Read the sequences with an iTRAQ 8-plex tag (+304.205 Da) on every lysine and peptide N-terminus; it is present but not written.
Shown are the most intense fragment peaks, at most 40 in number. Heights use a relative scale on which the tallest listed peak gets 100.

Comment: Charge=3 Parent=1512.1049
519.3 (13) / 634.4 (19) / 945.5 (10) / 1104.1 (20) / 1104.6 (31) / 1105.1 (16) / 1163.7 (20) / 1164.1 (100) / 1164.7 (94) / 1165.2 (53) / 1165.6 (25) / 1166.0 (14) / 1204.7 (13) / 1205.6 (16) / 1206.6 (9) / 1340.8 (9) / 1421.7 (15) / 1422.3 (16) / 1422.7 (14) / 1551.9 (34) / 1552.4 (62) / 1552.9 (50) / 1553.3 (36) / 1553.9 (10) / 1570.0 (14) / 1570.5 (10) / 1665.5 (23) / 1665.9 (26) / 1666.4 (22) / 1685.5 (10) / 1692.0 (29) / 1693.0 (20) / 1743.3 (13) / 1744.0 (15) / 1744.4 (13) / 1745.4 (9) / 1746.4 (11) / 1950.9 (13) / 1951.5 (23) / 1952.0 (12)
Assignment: VDNALQSGN[Deamidated]SQESVTEQDSKDSTYSLSSTLTLSK selected as M+1
Chance of being right: 40%
Alternative assignments: -
Labelled peaks:
1164.1 → y_16^2
1104.6 → b_18^2
1692.0 → y_13
1665.5 → y_25^2
1693.0 → y_13 iso1
634.4 → y_3-NH3
1421.7 → b_21^2
1950.9 → y_31^2
519.3 → b_2
1204.7 → b_9
945.5 → b_6
1340.8 → y_10

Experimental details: The sample is from Mus musculus. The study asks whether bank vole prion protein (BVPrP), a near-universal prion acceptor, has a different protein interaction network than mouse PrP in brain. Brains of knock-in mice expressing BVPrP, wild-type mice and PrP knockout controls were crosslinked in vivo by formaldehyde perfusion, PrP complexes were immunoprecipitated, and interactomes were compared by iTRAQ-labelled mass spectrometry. Recorded for this sample: material: brain; treatment: in vivo formaldehyde crosslinking (transcardiac perfusion); extract: anti-PrP immunoprecipitation eluate (HuM-D18 Fab), tryptic peptides. Digestion protease: trypsin. Acquisition details: instrument Orbitrap Fusion, fragmentation CID. Low-resolution MS/MS; allow 0.5 m/z on fragment masses.